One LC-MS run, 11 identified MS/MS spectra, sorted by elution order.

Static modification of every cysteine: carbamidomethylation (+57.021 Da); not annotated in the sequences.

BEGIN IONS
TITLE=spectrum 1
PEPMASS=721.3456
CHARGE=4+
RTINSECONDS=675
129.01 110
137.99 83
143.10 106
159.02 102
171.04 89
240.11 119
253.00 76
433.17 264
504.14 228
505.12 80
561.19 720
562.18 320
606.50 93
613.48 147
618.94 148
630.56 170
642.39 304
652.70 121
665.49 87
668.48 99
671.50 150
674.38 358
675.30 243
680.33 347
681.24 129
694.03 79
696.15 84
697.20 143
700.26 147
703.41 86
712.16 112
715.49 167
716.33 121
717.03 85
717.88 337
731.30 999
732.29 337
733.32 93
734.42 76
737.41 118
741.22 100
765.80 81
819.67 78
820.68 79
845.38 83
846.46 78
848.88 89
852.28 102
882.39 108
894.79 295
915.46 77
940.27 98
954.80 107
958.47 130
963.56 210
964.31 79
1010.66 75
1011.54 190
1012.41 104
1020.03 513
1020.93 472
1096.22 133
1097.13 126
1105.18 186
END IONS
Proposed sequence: EKQQQHYGSATEHNTNANIGLGASGNR
ID confidence: very strong, 99%
Chemical formula: C117H184N42O44
Share of listed intensity explained: 48%
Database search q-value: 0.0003
Taxon: Drosophila melanogaster
Fragment ions: 433.17 -> y4; 504.14 -> y5 +A; 561.19 -> y6 +G; 674.38 -> y7 +L; 731.30 -> y8 +G; 958.47 -> y10 +NI; 819.67 -> b14++; 1020.03 -> b18++; 717.88 -> b19+++ +I; 1105.18 -> b20++ +G; 240.11 -> b2-H2O; 642.39 -> b5 or b17+++; 680.33 -> y14++ or b18+++; 717.03 -> parent-H2O++++; 505.12 -> y5 13C; 562.18 -> y6 13C; 732.29 -> y8 13C

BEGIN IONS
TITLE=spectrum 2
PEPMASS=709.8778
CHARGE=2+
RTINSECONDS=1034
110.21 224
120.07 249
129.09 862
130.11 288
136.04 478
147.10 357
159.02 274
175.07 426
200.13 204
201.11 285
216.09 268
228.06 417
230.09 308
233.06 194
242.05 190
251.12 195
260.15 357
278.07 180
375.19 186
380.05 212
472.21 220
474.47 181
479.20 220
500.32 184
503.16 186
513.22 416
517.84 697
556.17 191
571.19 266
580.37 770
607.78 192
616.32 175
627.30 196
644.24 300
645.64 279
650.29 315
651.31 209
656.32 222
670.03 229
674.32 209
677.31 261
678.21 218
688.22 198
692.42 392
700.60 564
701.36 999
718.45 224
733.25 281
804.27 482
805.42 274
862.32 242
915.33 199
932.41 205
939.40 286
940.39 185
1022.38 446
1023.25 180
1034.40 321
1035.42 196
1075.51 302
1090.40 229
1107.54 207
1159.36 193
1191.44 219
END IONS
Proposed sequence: INTGTQSTLQDLK
ID confidence: very strong, 99%
Chemical formula: C59H103N17O23
Share of listed intensity explained: 28%
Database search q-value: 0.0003
Taxon: Drosophila melanogaster
Fragment ions: 147.10 -> y1 +K; 260.15 -> y2 +L; 375.19 -> y3 +D; 503.16 -> y4 +Q; 616.32 -> y5 +L; 804.27 -> y7 +ST; 932.41 -> y8 +Q; 1090.40 -> y10 +GT; 1191.44 -> y11 +T; 228.06 -> b2 +IN; 1159.36 -> b11; 129.09 -> y1-H2O; 242.05 -> y2-H2O; 915.33 -> y8-NH3; 200.13 -> a2; 700.60 -> parent-H2O++; 805.42 -> y7 13C

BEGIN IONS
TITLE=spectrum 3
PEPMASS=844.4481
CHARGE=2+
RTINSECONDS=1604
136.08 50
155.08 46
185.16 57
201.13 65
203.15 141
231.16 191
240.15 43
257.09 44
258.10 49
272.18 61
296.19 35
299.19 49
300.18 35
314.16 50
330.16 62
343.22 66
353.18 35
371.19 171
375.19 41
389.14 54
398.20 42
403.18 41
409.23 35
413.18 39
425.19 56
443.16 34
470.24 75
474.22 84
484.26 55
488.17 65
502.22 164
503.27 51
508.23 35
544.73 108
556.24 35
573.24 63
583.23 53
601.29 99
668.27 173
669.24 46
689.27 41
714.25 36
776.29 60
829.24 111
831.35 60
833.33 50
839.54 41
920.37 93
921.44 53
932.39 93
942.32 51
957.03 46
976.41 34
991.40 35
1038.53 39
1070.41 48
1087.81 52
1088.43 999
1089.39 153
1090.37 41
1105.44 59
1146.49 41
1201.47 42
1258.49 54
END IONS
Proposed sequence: IALDAVETVTLSENGR
ID confidence: strong, 90%
Chemical formula: C71H122N20O27
Share of listed intensity explained: 33%
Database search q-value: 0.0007
Taxon: Drosophila melanogaster
Fragment ions: 776.29 -> y7; 976.41 -> y9 +TV; 1105.44 -> y10 +E; 185.16 -> b2 +IA; 413.18 -> b4 +LD; 484.26 -> b5 +A; 583.23 -> b6 +V; 1088.43 -> y10-NH3; 1258.49 -> y12-NH3; 544.73 -> y10-H2O++ or y10-NH3++; 1089.39 -> y10-NH3 13C

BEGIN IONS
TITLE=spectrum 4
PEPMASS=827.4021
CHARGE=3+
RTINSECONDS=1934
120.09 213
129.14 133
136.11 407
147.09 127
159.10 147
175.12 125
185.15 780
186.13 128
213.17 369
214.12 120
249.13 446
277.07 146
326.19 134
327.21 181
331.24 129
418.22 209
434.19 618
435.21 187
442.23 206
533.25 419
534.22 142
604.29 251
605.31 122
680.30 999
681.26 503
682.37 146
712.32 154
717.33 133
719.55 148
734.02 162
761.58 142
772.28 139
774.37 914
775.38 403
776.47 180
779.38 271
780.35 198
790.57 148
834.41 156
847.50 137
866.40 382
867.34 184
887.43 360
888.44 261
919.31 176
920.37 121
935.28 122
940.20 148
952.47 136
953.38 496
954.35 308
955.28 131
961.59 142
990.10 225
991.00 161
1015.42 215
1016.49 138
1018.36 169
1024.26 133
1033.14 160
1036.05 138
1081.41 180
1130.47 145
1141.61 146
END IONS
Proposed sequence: YINDEHFVSGGMDGAIGLWSALK
ID confidence: very strong, 99%
Chemical formula: C112H166N28O34S
Share of listed intensity explained: 35%
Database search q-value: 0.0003
Taxon: Drosophila melanogaster
Fragment ions: 147.09 -> y1 +K; 331.24 -> y3 +AL; 418.22 -> y4 +S; 604.29 -> y5 +W; 717.33 -> y6 +L; 774.37 -> y7 +G; 887.43 -> y8 +I; 1015.42 -> y10 +GA; 1130.47 -> y11 +D; 277.07 -> b2 +YI; 772.28 -> b6; 919.31 -> b7 +F; 1018.36 -> b8 +V; 249.13 -> a2; 120.09 -> imm. F; 136.11 -> imm. Y; 159.10 -> imm. W; 605.31 -> y5 13C; 775.38 -> y7 13C; 888.44 -> y8 13C; 920.37 -> b7 13C; 1016.49 -> y10 13C

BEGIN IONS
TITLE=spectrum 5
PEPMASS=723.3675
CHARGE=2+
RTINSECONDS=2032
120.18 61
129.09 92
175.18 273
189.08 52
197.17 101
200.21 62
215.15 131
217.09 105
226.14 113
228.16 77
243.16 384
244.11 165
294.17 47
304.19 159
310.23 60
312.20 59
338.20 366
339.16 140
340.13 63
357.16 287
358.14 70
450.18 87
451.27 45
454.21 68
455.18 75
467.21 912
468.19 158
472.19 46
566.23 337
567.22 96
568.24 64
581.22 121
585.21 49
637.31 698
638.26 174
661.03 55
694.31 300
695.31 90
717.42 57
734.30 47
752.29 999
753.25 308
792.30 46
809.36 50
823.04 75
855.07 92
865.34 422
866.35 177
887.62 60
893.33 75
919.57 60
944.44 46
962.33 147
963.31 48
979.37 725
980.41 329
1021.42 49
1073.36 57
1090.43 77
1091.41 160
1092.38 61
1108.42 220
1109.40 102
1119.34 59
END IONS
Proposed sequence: [-17.0265]-QILENLDAVYER
ID confidence: very strong, 99%
Chemical formula: C64H100N16O22
Share of listed intensity explained: 71%
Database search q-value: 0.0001
Taxon: Drosophila melanogaster
Fragment ions: 175.18 -> y1 +R; 304.19 -> y2 +E; 566.23 -> y4 +VY; 637.31 -> y5 +A; 752.29 -> y6 +D; 865.34 -> y7 +L; 979.37 -> y8 +N; 1108.42 -> y9 +E; 338.20 -> b3 +[-17.0265]-QIL; 581.22 -> b5 +EN; 694.31 -> b6 +L; 809.36 -> b7 +D; 734.30 -> y6-H2O; 1090.43 -> y9-H2O; 1091.41 -> y9-NH3; 792.30 -> b7-NH3; 197.17 -> a2; 310.23 -> a3; 450.18 -> b4-NH3 or y3-NH3; 467.21 -> y3 or b4; 962.33 -> b9-NH3 or y8-NH3; 567.22 -> y4 13C; 638.26 -> y5 13C; 695.31 -> b6 13C; 753.25 -> y6 13C; 866.35 -> y7 13C; 980.41 -> y8 13C; 1092.38 -> y9-NH3 13C; 1109.40 -> y9 13C

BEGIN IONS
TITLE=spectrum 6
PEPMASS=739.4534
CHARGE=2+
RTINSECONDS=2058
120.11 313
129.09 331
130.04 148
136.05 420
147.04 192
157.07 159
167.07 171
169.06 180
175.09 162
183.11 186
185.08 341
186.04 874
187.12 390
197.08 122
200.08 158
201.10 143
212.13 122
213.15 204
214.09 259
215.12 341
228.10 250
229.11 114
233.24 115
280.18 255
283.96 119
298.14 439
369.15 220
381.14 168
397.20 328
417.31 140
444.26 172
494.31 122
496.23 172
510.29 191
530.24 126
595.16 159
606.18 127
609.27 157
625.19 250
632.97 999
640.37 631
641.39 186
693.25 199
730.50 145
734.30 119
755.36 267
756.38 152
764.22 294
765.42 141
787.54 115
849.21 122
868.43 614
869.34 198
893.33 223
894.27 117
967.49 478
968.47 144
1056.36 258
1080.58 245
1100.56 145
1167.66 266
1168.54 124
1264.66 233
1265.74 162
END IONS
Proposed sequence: NVPSLVLDPVALIK
ID confidence: very strong, 99%
Chemical formula: C69H120N16O19
Share of listed intensity explained: 45%
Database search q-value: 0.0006
Fragment ions: 147.04 -> y1 +K; 444.26 -> y4 +ALI; 640.37 -> y6 +PV; 755.36 -> y7 +D; 868.43 -> y8 +L; 967.49 -> y9 +V; 1080.58 -> y10 +L; 1167.66 -> y11 +S; 1264.66 -> y12 +P; 632.97 -> y12++; 214.09 -> b2 +NV; 129.09 -> y1-H2O; 197.08 -> b2-NH3; 381.14 -> b4-NH3; 186.04 -> a2; 730.50 -> parent-H2O++; 641.39 -> y6 13C; 756.38 -> y7 13C; 869.34 -> y8 13C; 968.47 -> y9 13C; 1168.54 -> y11 13C; 1265.74 -> y12 13C

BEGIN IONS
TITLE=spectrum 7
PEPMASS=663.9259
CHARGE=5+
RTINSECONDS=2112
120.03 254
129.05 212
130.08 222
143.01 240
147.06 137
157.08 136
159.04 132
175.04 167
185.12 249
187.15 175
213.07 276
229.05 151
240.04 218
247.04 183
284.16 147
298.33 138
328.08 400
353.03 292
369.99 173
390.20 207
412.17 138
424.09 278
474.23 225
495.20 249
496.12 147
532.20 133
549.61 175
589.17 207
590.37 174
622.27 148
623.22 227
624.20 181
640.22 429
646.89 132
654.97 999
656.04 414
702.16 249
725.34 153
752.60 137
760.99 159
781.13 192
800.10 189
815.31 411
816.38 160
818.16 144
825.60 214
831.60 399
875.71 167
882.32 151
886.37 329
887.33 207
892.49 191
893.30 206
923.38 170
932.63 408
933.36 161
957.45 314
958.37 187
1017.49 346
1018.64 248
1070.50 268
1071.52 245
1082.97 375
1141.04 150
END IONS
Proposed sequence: LGLQNNPSPDDMGIDLDELMKEVEHQLHK
ID confidence: strong, 90%
Chemical formula: C141H227N39O49S2
Share of listed intensity explained: 22%
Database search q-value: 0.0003
Taxon: Drosophila melanogaster
Fragment ions: 147.06 -> y1 +K; 932.63 -> y15++; 1017.49 -> y17++ +GI; 1082.97 -> y18++ +M; 831.60 -> y21+++ +PDD; 412.17 -> b4; 640.22 -> b6 +NN; 129.05 -> y1-H2O; 130.08 -> y1-NH3; 623.22 -> b6-NH3; 284.16 -> y2 or b3; 622.27 -> b6-H2O or y15+++; 760.99 -> y19+++ or y12++

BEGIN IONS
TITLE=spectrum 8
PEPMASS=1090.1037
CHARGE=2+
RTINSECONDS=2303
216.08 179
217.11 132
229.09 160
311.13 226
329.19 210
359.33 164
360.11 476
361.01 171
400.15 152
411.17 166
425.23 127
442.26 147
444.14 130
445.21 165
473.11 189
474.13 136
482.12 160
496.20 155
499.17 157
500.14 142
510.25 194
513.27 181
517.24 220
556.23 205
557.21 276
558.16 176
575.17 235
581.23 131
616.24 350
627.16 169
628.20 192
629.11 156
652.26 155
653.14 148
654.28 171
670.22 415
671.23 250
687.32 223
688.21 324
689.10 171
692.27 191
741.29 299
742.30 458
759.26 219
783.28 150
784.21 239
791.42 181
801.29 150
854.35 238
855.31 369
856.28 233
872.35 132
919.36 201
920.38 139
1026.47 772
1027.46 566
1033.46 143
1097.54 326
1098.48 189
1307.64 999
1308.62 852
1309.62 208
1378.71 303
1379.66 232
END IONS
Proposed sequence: LDMINTLAPLAPELAVQLEK
ID confidence: very strong, 99%
Chemical formula: C98H167N23O30S
Share of listed intensity explained: 55%
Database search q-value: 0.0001
Taxon: Drosophila melanogaster
Fragment ions: 517.24 -> y4; 616.24 -> y5 +V; 687.32 -> y6 +A; 1026.47 -> y9 +PEL; 1097.54 -> y10 +A; 1307.64 -> y12 +PL; 654.28 -> y12++; 1378.71 -> y13 +A; 1033.46 -> y19++; 229.09 -> b2 +LD; 360.11 -> b3 +M; 473.11 -> b4 +I; 688.21 -> b6 +NT; 801.29 -> b7 +L; 872.35 -> b8 +A; 499.17 -> y4-H2O; 670.22 -> b6-H2O; 783.28 -> b7-H2O; 784.21 -> b7-NH3; 854.35 -> b8-H2O; 855.31 -> b8-NH3; 445.21 -> a4; 689.10 -> b6 13C; 856.28 -> b8-NH3 13C; 1027.46 -> y9 13C; 1098.48 -> y10 13C; 1308.62 -> y12 13C

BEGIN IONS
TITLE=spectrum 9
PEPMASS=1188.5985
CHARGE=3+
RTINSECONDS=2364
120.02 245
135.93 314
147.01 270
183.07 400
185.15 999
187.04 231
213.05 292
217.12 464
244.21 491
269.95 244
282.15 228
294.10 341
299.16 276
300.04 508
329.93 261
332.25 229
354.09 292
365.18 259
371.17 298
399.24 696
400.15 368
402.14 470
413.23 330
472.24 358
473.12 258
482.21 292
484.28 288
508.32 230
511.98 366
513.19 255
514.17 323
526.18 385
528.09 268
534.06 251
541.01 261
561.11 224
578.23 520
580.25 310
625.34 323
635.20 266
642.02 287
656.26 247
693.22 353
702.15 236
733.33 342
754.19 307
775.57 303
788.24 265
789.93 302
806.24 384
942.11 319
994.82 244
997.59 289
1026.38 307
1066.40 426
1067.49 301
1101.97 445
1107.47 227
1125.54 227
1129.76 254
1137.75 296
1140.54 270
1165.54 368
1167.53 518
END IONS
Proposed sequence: VLGELLESMTSINHATTWSEAQVM[+15.9949]LLDNVAFK
ID confidence: strong, 85%
Could also be: other [very weak, 15%]
Chemical formula: C157H251N39O51S2
Share of listed intensity explained: 33%
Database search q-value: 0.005
Taxon: Drosophila melanogaster
Fragment ions: 147.01 -> y1 +K; 294.10 -> y2 +F; 365.18 -> y3 +A; 183.07 -> y3++; 578.23 -> y5 +NV; 693.22 -> y6 +D; 806.24 -> y7 +L; 1066.40 -> y9 +M[+15.9949]L; 1165.54 -> y10 +V; 213.05 -> b2 +VL; 269.95 -> b3 +G; 399.24 -> b4 +E; 625.34 -> b6 +LL; 788.24 -> y7-H2O; 185.15 -> a2; 371.17 -> a4; 120.02 -> imm. F; 1067.49 -> y9 13C

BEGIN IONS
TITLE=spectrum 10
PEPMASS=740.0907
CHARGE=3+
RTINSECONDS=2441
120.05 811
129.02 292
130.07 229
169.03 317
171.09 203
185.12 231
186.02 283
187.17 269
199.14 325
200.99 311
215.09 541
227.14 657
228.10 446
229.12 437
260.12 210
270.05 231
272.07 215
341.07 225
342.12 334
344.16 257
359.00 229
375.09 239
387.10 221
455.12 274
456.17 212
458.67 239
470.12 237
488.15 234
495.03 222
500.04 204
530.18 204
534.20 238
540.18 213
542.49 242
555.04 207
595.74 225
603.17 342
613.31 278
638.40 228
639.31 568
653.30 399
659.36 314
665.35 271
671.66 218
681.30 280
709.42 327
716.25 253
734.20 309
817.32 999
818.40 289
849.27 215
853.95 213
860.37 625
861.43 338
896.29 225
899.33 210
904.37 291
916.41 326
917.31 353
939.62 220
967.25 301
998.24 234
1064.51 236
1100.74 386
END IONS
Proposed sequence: LLVELASLQTSFVTLDEVIK
ID confidence: very strong, 99%
Chemical formula: C102H172N22O32
Share of listed intensity explained: 33%
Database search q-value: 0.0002
Taxon: Drosophila melanogaster
Fragment ions: 260.12 -> y2 +IK; 488.15 -> y4 +EV; 603.17 -> y5 +D; 716.25 -> y6 +L; 817.32 -> y7 +T; 916.41 -> y8 +V; 458.67 -> y8++; 227.14 -> b2 +LL; 455.12 -> b4 +VE; 639.31 -> b6 +LA; 129.02 -> y1-H2O; 681.30 -> y12-H2O++; 199.14 -> a2; 734.20 -> parent-H2O+++; 120.05 -> imm. F; 818.40 -> y7 13C

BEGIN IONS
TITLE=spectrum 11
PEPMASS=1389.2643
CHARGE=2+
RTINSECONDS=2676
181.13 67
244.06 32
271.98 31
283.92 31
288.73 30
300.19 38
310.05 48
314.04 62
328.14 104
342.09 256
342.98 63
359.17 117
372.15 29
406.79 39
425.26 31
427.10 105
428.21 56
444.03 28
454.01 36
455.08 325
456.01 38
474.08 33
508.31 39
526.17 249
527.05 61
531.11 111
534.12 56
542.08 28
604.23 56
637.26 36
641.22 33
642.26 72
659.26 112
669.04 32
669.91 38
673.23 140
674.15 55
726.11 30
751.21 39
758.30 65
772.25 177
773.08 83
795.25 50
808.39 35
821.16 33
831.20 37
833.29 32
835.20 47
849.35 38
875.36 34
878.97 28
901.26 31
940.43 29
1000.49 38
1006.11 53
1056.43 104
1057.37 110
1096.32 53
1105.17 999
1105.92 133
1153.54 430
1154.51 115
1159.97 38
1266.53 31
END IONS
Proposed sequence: QLPTEPPFIAFVGNLPQGLVQGDVIK
ID confidence: strong, 90%
Chemical formula: C130H205N31O36
Share of listed intensity explained: 44%
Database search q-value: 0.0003
Fragment ions: 359.17 -> y3 +VIK; 474.08 -> y4 +D; 531.11 -> y5 +G; 659.26 -> y6 +Q; 758.30 -> y7 +V; 1056.43 -> y10 +QGL; 1153.54 -> y11 +P; 1266.53 -> y12 +L; 1105.17 -> y21++; 342.09 -> y3-NH3; 641.22 -> y6-H2O; 642.26 -> y6-NH3; 1154.51 -> y11 13C

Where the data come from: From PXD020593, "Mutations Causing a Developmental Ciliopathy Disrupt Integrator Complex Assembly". Species listed for the study: Drosophila melanogaster and Homo sapiens. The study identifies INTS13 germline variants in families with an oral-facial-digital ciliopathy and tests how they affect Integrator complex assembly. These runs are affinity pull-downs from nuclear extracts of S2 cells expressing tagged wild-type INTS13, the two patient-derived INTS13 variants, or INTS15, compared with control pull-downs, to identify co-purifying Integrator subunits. Experimental condition: strain: S2. Protease: trypsin. Spectra from Orbitrap Fusion. The fragment scans are low resolution (about ±0.5 m/z).